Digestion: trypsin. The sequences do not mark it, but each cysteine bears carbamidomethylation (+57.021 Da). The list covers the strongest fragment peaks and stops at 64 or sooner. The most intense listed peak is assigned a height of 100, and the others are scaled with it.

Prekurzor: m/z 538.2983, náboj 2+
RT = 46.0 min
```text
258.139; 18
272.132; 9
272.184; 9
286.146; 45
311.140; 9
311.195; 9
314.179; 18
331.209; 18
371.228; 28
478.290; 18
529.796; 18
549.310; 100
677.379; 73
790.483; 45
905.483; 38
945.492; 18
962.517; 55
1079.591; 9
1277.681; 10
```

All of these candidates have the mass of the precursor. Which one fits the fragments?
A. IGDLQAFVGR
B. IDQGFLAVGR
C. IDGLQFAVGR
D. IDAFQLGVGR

The answer is A.

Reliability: secure
Assignments: 258.139 = a3, 286.146 = b3, 314.179 = y3-NH3, 331.209 = y3, 478.290 = y4, 529.796 = precursor-NH3++, 549.310 = y5, 677.379 = y6, 790.483 = y7, 905.483 = y8, 945.492 = y9-NH3, 962.517 = y9